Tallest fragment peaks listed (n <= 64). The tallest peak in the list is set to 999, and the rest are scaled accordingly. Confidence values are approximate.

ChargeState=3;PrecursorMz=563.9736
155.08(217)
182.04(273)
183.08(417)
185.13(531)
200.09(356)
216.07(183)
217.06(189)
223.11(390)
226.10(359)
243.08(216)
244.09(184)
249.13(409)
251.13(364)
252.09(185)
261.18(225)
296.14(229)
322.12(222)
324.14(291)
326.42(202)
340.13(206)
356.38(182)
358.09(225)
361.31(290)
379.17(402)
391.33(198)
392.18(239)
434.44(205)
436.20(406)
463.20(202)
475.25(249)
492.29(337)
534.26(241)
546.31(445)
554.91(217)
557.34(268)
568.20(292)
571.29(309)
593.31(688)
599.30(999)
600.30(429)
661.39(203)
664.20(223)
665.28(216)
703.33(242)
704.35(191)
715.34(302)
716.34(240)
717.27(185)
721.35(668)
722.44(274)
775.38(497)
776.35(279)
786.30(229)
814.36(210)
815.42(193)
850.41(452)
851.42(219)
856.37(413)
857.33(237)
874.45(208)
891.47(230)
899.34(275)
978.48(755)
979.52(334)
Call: HIANYISGIQTIGHR(+10), 0.99
Molecular formula: C68[13C]6H118N20[15N]4O21; Theoretical neutral mass: 1688.8986 Da; Error: +0.2 ppm; Matched intensity: 46%; Cleavages seen: 11 of 14; Residues the ladder does not order: H1-I2, A3-N4, G13-H14
Peak assignments: 185.13 (y1) | 223.11 (a2) | 251.13 (b2) | 322.12 (y2 or b3) | 379.17 (y3) | 391.33 (b7-H2O^2) | 436.20 (b4) | 475.25 (y4-NH3) | 492.29 (y4) | 546.31 (y10^2) | 593.31 (y5) | 599.30 (b5) | 600.30 (b5 13C) | 703.33 (y6-H2O) | 721.35 (y6) | 722.44 (y6 13C) | 856.37 (b8) | 857.33 (b8 13C) | 874.45 (y8-NH3) | 891.47 (y8) | 978.48 (y9) | 979.52 (y9 13C)

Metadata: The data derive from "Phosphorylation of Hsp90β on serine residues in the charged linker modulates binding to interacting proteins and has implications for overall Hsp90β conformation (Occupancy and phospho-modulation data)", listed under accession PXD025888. Material from Homo sapiens was analysed. Measurements were performed with Orbitrap Fusion as the instrument. The fragment scans are low resolution (about ±0.5 m/z).